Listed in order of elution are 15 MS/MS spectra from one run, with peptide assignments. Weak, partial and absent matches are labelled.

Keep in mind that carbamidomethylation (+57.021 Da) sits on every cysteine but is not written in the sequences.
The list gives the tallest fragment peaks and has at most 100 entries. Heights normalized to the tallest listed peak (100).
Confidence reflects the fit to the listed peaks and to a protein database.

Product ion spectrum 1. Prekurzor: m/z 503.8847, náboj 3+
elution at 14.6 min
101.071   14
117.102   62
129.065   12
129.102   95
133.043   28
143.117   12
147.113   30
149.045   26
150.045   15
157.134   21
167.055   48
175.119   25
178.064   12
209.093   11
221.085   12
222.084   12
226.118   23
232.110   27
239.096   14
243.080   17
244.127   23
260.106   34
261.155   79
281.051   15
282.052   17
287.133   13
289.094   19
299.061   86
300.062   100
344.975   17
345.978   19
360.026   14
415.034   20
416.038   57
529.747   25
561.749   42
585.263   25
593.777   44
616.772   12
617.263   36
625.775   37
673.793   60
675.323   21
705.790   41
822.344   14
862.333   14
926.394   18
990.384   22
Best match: no reliable match

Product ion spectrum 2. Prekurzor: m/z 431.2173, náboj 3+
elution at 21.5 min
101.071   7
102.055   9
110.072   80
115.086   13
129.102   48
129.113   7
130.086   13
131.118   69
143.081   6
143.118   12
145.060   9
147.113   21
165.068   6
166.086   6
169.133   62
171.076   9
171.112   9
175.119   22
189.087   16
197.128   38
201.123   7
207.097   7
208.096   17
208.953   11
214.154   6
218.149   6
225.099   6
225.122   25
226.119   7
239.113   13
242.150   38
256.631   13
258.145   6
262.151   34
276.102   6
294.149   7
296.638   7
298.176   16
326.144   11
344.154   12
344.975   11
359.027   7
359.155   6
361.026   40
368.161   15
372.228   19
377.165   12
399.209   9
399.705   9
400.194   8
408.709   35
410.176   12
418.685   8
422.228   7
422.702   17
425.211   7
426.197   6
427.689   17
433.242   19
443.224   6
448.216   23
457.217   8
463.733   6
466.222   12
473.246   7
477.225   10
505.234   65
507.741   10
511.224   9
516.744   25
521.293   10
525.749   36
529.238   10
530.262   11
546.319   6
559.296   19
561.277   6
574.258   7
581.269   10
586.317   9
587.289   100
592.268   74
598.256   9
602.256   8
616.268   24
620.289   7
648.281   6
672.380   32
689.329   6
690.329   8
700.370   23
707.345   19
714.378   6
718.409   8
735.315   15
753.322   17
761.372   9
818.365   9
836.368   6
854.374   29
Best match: IQPVTHSGQHST (very strong)
What each peak is: 101.07 is Imm-Q, 102.06 is y1-H2O+, 110.07 is Imm-H, 189.09 is y2-H2O+, 207.10 is y2+, 214.15 is a2+, 225.12 is b2-NH3+, 242.15 is b2+, 298.18 is internal PVT, 326.14 is y3-H2O+, 344.15 is y3+, 368.16 is y7-H2O++, 377.17 is y7++, 410.18 is internal HSGQ, 418.69 is y8-H2O++, 425.21 is p-H2O+++, 427.69 is y8++, 477.23 is y9++, 511.22 is y5-H2O+, 516.74 is y10-H2O++, 525.75 is y10++, 529.24 is y5+, 581.27 is y11-NH3++, 598.26 is y6-H2O+, 616.27 is y6+, 735.32 is y7-H2O+, 753.32 is y7+, 836.37 is y8-H2O+, 854.37 is y8+

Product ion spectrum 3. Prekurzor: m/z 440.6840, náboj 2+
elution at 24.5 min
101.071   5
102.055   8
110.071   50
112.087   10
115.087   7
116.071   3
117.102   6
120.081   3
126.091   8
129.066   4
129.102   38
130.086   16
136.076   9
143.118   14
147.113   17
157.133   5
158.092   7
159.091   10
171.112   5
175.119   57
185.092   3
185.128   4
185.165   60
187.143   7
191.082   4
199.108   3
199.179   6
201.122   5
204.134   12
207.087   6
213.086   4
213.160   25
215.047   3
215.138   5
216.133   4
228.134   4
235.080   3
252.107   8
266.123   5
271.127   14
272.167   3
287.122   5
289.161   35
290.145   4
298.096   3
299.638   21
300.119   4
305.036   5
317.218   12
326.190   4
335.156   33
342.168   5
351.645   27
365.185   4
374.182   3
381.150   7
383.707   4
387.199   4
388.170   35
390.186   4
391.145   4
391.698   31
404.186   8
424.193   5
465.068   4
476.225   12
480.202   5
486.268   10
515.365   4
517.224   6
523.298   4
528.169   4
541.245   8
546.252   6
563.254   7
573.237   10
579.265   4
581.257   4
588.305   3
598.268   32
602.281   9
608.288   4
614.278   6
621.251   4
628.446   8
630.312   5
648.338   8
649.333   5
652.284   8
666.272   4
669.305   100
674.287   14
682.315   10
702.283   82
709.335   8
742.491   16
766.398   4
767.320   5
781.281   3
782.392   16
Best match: unidentified

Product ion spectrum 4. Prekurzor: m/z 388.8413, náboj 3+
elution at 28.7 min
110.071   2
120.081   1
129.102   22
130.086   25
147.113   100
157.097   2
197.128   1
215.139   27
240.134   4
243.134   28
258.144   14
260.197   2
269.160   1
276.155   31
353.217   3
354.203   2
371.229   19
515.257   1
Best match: no confident match

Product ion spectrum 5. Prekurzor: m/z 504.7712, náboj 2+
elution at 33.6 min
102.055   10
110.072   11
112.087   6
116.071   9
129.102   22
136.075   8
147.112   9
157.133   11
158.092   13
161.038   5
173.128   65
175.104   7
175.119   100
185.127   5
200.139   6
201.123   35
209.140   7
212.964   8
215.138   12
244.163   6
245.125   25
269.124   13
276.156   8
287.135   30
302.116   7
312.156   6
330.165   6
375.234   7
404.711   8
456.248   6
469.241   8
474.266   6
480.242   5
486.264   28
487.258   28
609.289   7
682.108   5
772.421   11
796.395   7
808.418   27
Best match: SIAKEGFEK (moderate)
What each peak is: 102.06 is Imm-E, 129.10 is y1-H2O+, 147.11 is y1+, 173.13 is a2+, 201.12 is b2+, 244.16 is a3+, 276.16 is y2+, 404.71 is y7++, 480.24 is y4+, 609.29 is y5+, 808.42 is y7+

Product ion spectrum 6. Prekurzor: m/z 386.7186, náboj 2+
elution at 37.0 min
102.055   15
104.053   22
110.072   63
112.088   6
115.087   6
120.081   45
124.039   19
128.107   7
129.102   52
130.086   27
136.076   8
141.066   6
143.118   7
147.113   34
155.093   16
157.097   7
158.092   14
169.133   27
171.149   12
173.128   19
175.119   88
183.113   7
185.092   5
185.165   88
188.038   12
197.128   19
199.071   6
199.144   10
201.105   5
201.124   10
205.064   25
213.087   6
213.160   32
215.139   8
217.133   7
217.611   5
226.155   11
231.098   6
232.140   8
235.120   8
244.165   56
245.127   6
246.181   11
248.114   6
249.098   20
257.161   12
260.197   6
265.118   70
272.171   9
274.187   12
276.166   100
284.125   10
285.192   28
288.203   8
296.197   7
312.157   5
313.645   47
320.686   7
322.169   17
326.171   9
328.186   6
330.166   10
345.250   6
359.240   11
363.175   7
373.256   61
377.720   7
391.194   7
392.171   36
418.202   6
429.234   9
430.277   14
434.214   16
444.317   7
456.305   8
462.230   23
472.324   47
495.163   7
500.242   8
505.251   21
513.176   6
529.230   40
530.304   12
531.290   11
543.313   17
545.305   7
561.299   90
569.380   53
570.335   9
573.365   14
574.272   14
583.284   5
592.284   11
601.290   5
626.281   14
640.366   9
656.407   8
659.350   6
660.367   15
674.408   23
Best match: LGGDAALR (strong)
What each peak is: 112.09 is Imm-R-NH3, 143.12 is a2+, 158.09 is y1-NH3+, 175.12 is y1+, 288.20 is y2+, 359.24 is y3+, 430.28 is y4+, 545.31 is y5+, 659.35 is y7+

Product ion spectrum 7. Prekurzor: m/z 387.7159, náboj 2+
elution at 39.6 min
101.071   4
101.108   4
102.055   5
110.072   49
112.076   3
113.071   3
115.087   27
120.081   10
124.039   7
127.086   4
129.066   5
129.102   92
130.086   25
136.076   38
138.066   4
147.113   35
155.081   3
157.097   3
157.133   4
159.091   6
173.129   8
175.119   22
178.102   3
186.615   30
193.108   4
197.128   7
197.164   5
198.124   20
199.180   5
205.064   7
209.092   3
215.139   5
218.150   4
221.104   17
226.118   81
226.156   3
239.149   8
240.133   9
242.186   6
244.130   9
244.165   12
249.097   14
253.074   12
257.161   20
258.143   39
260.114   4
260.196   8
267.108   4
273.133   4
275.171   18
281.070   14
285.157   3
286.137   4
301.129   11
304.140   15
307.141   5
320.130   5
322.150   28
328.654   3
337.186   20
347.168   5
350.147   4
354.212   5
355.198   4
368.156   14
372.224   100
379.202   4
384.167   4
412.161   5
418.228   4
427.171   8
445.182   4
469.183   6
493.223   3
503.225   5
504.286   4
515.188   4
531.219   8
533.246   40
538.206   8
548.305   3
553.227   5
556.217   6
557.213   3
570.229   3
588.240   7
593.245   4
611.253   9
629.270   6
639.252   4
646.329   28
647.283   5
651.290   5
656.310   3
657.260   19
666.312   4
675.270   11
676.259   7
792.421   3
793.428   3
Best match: not identified

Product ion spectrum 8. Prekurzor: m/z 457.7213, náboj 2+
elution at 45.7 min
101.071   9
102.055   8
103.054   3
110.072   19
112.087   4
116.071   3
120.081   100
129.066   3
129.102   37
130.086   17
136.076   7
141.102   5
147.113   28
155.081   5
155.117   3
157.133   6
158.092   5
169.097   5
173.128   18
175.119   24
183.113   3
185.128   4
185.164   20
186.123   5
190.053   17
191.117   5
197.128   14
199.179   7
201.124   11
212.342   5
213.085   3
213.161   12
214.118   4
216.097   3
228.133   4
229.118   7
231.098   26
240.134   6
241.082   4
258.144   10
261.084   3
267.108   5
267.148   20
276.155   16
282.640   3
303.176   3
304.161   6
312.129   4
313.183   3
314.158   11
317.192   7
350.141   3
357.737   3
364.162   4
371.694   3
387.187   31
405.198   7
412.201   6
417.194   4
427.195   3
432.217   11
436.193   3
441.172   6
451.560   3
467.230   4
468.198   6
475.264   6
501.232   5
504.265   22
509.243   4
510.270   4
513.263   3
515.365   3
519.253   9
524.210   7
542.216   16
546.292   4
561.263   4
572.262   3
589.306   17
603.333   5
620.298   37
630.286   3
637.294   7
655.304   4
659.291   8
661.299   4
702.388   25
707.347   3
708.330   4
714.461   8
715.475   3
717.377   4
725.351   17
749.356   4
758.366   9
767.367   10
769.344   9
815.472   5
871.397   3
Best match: FFTSQER (strong)
What each peak is: 101.07 is Imm-Q, 102.06 is Imm-E, 112.09 is Imm-R-NH3, 120.08 is Imm-F, 158.09 is y1-NH3+, 175.12 is y1+, 267.15 is a2+, 304.16 is y2+, 432.22 is y3+, 501.23 is y4-H2O+, 519.25 is y4+, 620.30 is y5+, 749.36 is y6-H2O+, 767.37 is y6+
Likely also present: SSHETLNVVEEK, charge 3, m/z 457.90; its peaks: 147.11 is y1+, 276.16 is y2+, 312.13 is b3+, 405.20 is y3+, 441.17 is b4+, 504.27 is y4+, 542.22 is b5+, 603.33 is y5+, 655.30 is b6+, 717.38 is y6+, 769.34 is b7+

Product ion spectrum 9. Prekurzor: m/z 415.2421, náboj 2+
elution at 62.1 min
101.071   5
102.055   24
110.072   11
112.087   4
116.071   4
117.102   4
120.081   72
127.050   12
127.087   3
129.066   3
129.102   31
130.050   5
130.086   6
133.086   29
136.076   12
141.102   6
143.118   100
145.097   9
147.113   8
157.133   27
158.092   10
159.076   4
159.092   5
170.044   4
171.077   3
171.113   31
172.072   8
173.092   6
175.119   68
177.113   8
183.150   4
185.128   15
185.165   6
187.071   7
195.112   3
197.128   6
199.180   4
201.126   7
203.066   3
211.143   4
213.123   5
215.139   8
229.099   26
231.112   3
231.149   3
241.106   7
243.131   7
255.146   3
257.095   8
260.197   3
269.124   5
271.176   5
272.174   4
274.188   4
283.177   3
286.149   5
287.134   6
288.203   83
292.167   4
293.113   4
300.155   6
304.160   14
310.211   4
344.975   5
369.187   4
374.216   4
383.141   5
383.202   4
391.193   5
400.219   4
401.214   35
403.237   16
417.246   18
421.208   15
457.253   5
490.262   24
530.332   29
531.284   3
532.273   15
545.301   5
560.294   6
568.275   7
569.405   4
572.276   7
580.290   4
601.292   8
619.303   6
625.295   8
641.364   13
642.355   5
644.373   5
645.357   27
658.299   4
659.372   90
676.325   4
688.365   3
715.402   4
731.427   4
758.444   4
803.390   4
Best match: AVELLER (strong)
What each peak is: 102.06 is Imm-E, 112.09 is Imm-R-NH3, 143.12 is a2+, 158.09 is y1-NH3+, 171.11 is b2+, 175.12 is y1+, 286.15 is y2-H2O+, 287.13 is y2-NH3+, 300.16 is b3+, 304.16 is y2+, 400.22 is y3-NH3+, 417.25 is y3+, 530.33 is y4+, 641.36 is y5-H2O+, 659.37 is y5+, 758.44 is y6+
Likely also present: KYEFGESDLR, charge 3, m/z 415.20; its peaks: 288.20 is y2+, 292.17 is b2+, 421.21 is b3+, 490.26 is y4+, 568.28 is b4+, 619.30 is y5+, 625.30 is b5+, 676.33 is y6+

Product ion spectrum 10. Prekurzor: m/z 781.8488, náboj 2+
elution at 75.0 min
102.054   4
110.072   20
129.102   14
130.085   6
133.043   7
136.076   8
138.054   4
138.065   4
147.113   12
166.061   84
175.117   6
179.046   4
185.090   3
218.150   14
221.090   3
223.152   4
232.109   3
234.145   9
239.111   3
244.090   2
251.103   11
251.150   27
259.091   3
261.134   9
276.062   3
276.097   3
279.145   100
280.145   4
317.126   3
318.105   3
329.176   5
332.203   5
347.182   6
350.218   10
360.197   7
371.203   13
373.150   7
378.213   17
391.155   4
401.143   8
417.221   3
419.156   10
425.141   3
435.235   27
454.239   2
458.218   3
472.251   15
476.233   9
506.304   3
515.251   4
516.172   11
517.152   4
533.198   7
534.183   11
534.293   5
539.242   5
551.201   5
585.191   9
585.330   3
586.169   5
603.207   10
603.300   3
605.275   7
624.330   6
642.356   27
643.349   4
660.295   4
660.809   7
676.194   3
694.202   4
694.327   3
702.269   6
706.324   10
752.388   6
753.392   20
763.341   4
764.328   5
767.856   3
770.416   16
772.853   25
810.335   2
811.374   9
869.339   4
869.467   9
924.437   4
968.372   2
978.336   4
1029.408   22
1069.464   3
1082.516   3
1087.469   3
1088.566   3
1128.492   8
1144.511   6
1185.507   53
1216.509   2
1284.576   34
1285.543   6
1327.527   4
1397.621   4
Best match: no peptide assigned

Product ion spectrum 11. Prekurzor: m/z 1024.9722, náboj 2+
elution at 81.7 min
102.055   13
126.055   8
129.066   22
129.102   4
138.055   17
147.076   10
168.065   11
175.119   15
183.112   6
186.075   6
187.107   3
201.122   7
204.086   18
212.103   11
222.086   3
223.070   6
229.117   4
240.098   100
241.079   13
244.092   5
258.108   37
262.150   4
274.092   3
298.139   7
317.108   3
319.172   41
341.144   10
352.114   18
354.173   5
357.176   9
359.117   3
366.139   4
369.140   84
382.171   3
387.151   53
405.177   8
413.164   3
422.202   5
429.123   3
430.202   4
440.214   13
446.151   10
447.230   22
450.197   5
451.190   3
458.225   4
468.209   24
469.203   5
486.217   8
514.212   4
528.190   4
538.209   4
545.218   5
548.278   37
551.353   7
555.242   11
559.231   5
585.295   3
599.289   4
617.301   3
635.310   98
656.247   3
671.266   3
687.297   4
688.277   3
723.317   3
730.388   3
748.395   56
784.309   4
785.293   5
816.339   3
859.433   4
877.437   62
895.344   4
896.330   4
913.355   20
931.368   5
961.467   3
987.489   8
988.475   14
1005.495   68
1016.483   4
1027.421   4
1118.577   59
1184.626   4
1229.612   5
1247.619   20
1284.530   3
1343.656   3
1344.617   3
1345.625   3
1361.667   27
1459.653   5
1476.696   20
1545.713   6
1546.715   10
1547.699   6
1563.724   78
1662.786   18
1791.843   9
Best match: not identified

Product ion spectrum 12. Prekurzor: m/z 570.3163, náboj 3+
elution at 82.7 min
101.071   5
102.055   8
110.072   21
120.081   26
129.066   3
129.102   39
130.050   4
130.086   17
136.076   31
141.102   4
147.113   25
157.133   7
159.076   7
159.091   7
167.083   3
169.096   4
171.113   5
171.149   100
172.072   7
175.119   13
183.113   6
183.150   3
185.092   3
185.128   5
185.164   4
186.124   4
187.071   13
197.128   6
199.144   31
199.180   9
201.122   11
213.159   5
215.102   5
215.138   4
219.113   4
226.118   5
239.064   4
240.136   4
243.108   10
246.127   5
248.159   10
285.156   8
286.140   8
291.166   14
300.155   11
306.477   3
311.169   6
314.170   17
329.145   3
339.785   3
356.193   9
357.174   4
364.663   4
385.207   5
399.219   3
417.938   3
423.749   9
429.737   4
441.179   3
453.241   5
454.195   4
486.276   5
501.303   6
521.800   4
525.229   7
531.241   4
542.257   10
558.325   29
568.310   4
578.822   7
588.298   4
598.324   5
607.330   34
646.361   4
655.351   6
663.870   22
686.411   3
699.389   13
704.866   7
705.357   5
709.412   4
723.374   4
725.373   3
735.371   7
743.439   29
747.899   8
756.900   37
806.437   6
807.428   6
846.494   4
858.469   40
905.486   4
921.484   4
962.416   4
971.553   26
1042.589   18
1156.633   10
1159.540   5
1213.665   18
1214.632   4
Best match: not identified

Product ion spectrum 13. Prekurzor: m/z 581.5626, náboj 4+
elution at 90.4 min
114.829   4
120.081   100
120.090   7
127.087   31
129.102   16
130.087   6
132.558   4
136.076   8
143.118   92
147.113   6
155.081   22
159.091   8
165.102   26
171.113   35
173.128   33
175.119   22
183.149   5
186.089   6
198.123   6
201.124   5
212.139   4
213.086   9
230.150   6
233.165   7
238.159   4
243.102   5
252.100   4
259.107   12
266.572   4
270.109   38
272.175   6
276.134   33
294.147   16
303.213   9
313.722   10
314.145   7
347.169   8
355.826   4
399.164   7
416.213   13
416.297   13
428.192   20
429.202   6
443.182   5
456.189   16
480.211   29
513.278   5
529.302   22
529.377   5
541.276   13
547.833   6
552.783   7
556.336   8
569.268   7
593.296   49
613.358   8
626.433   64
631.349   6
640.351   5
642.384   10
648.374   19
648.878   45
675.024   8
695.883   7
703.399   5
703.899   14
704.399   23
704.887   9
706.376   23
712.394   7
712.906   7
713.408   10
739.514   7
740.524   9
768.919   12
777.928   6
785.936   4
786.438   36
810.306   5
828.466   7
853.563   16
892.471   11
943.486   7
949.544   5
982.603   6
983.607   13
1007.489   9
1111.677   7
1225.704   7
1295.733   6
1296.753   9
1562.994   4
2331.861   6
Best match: not identified
A peptide near this m/z would explain some peaks: GPDWILGEM(+15.99)K, charge 2, m/z 581.28; its peaks: 147.11 is y1+, 155.08 is b2+, 270.11 is b3+, 294.15 is y2+, 456.19 is b4+, 480.21 is y4+, 569.27 is b5+, 593.30 is y5+, 706.38 is y6+, 1007.49 is y8+

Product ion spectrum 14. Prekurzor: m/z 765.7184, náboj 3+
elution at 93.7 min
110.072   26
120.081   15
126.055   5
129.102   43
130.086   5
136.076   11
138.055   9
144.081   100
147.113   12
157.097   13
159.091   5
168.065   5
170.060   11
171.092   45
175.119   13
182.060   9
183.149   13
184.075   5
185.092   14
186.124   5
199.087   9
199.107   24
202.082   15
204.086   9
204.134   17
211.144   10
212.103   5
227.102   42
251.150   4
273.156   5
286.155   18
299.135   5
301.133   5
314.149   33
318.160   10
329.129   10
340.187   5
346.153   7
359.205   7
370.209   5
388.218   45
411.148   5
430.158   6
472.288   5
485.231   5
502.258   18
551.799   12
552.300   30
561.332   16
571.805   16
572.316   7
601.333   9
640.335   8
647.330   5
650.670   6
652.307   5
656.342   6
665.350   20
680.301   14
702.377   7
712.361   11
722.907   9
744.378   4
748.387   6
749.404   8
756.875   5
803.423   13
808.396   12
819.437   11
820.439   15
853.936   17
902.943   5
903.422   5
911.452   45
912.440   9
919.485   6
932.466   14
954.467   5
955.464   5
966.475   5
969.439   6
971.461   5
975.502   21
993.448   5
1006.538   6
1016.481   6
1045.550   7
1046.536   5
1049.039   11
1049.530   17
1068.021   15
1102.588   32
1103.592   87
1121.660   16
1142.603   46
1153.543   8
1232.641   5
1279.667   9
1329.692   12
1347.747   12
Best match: no reliable match

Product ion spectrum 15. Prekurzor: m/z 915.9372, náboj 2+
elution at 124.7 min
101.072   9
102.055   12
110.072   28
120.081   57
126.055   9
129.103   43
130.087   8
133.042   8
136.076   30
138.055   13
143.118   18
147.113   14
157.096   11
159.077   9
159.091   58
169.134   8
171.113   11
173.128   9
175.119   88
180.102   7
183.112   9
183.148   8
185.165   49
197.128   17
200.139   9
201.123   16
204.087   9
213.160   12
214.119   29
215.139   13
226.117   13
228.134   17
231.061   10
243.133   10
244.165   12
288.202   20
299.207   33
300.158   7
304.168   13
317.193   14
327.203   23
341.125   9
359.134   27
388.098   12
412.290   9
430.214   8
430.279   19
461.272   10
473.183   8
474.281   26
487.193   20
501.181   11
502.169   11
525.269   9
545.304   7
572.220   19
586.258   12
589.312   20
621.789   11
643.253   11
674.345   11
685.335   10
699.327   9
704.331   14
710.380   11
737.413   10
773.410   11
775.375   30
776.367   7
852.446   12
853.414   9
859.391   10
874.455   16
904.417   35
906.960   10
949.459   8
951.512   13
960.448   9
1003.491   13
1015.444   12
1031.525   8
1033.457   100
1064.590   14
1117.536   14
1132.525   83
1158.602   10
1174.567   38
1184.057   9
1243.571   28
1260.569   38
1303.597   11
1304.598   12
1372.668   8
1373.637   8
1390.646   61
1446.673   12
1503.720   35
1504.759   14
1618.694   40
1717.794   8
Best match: no peptide assigned

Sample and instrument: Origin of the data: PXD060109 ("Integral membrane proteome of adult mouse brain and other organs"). Organism of origin: Mus musculus. The proteins had been digested by trypsin.